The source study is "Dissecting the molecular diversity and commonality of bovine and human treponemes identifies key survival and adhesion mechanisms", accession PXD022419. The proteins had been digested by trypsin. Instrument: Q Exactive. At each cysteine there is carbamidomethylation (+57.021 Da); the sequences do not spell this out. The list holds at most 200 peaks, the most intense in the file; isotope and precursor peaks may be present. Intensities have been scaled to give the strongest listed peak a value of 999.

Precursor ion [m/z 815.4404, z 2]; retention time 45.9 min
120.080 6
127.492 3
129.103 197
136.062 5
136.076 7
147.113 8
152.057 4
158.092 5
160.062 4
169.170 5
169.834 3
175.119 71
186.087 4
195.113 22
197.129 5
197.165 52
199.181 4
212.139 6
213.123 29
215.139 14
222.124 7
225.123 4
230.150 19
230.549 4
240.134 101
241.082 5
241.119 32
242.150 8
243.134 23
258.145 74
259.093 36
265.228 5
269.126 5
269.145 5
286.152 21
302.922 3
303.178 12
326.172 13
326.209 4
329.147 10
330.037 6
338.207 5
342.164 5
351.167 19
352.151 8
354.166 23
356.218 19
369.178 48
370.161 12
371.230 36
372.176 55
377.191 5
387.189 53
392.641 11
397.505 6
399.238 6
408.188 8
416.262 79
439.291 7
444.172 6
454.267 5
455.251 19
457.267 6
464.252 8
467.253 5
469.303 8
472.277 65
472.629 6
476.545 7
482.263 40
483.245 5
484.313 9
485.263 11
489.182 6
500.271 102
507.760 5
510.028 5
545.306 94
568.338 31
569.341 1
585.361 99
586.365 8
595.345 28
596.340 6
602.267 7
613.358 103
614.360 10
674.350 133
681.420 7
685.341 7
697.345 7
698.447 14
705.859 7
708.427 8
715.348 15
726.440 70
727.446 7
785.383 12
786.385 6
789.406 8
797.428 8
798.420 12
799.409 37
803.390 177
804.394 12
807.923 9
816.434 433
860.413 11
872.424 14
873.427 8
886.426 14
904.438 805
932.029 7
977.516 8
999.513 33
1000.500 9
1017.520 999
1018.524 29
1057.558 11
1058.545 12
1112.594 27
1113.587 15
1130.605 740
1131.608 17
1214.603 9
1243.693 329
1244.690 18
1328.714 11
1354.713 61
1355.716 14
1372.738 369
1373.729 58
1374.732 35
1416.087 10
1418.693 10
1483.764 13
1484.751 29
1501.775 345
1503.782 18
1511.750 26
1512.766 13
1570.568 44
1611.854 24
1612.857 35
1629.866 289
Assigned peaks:
158.092 y1-NH3
175.119 y1
197.129 internal LT-H2O
215.139 internal LT
225.123 internal EL-H2O
230.150 a2
240.134 b2-H2O
241.082 internal EE-H2O
241.119 b2-NH3
242.150 internal LQ
243.134 internal EL
258.145 b2
259.093 internal EE
286.152 y2-NH3
303.178 y2
338.207 internal ELL-H2O
354.166 internal EEL-H2O
356.218 internal ELL
369.178 b3-H2O
370.161 b3-NH3
372.176 internal EEL
387.189 b3
399.238 y3-NH3
416.262 y3
457.267 internal LLTE
469.303 internal ELLL
472.277 a4
482.263 b4-H2O
483.245 b4-NH3
485.263 internal EELL
489.182 internal TEEE
500.271 b4
545.306 y4
585.361 a5
586.365 a5 isotope
595.345 b5-H2O
613.358 b5
614.360 b5 isotope
674.350 y5
698.447 a6
708.427 b6-H2O
726.440 b6
727.446 b6 isotope
785.383 y6-H2O
786.385 y6-H2O isotope
803.390 y6
804.394 y6 isotope
886.426 y7-H2O
904.438 y7
999.513 y8-H2O
1000.500 y8-NH3
1017.520 y8
1018.524 y8 isotope
1112.594 y9-H2O
1130.605 y9
1131.608 y9 isotope
1243.693 y10
1244.690 y10 isotope
1354.713 y11-H2O
1355.716 y11-H2O isotope
1372.738 y11
1373.729 y11 isotope
1374.732 y11 2nd isotope
1483.764 y12-H2O
1484.751 y12-NH3
1501.775 y12
1629.866 prec
Candidate peptides:
* KEELLLTEEELQR (firm)
Modified residues: none; Elemental formula: C70H120N18O26; Error: +2.5 ppm; Intensity explained: 80%; Bonds covered: 12 of 12; Observed mass: 1628.866 Da; Stretches of unproven order: none